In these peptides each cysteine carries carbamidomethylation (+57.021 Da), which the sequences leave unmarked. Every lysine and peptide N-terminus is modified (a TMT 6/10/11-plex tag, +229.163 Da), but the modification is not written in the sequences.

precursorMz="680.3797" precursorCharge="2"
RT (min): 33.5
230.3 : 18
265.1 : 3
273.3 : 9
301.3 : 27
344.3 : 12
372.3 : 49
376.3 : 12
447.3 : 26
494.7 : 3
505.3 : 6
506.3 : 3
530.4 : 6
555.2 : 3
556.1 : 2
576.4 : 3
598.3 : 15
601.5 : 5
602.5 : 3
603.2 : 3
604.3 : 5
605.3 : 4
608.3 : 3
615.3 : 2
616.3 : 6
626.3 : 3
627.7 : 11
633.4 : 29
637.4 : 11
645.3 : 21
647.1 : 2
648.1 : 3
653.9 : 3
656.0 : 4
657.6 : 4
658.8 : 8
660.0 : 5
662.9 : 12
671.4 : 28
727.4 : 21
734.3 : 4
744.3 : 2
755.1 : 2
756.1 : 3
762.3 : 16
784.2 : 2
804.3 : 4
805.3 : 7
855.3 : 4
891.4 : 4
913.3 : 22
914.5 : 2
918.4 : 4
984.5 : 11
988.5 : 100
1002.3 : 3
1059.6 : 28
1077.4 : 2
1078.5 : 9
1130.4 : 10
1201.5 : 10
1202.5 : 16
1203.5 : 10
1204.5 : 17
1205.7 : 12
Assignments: 273.3 [a1], 301.3 [b1], 344.3 [a2], 372.3 [b2], 376.3 [y1], 447.3 [y2], 530.4 [y8^2], 576.4 [y3], 598.3 [b4], 615.3 [y4-H2O], 616.3 [y4-NH3], 633.4 [y4], 671.4 [prec-H2O^2], 727.4 [b5], 891.4 [y6], 913.3 [b7], 914.5 [b7 iso1], 984.5 [b8], 988.5 [y7], 1059.6 [y8]
Best candidate: AAPEEGEAK [0.99]
Modified residues: only the fixed ones
Molecular formula: C53[13C]8H100N12[15N]2O20
Calculated monoisotopic mass: 1358.7447 Da
Mass error: +0.1 ppm
Explained intensity: 59%
Bond coverage: 8 of 8
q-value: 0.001
Taxon: Mus musculus
Peptide ends: one end was not made by the enzyme
Order taken from the database: none

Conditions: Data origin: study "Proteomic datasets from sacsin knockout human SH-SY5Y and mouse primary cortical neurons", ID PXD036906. Biological source: Mus musculus. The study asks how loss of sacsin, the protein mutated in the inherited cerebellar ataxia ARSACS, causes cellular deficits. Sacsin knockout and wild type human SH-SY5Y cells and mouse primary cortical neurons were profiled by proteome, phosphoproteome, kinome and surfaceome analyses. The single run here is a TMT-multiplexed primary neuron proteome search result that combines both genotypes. Proteolytic enzyme: trypsin. Note that fragmentation was by CID. The fragment scans are low resolution (about ±0.5 m/z).